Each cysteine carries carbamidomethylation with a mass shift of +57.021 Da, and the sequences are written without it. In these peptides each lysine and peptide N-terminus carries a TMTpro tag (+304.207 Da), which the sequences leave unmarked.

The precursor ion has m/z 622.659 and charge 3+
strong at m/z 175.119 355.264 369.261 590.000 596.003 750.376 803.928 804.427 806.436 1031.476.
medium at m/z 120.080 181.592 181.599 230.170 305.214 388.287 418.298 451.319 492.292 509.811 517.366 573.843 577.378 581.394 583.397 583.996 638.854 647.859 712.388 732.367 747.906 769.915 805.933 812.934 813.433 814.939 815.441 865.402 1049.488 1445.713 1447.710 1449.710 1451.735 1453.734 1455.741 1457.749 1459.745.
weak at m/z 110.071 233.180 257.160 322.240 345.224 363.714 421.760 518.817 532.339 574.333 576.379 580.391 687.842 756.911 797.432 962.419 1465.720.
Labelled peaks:
175.119,y1 +R
345.224,y3 +AV
492.292,y4 +F
750.376,y6 +EE
865.402,y7 +D
369.261,b1(2+) +K
687.842,b6(2+)
257.160,y2-17
732.367,y6-18
1031.476,y9-98
509.811,b4-98(2+)
574.333,b5-98(2+)
638.854,b6-98(2+)
712.388,b7-98(2+)
747.906,b8-98(2+)
590.000,precursor-98(3+)
120.080,F immonium
305.214,tag ion
Rank 1: KPS(ph)DEEFAVR, confident
Formula: C67[13C]14H131N16[15N]4O27P
Species: Mus musculus
Observed mass: 1864.955 Da
Residues the ladder does not order: P2-S3, A8-V9

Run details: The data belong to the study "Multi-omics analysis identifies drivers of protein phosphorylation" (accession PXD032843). The analysed material came from Mus musculus. Sample details: strain: Collaborative Cross strains (mixed in multiplex); material: heart; treatment: fasted 6 hours; extract: Fe-NTA phosphopeptide enrichment; multiplexed samples: male and female mice of 58 Collaborative Cross strains plus pooled reference. Proteins were cut into peptides with trypsin. Dissociation method: HCD.